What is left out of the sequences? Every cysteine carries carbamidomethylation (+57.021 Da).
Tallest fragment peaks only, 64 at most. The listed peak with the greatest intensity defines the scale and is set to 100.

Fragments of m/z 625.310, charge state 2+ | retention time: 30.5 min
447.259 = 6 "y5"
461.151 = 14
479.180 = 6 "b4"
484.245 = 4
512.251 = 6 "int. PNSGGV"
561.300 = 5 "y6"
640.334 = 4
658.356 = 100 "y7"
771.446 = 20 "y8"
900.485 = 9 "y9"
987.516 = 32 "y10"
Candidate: DFSEIPNSGGVK
Conf.: high, 99%
Formula: C54H84N14O20 | Calculated monoisotopic mass: 1248.5986 Da | Bonds covered: 6 of 11 | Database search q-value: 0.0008 | Precursor neutral mass: 1248.605 Da | Specificity: one end was not made by the enzyme | Order not fixed by the main ion series: D1-F2, S8-K12

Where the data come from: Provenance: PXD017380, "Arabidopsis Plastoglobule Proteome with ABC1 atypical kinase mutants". Sample: Arabidopsis thaliana. The sample: strain: Col-0; time: 2.5 weeks growth; medium: soil, 16 hour photoperiod. Proteins were cut into peptides with trypsin. The instrument was Q Exactive.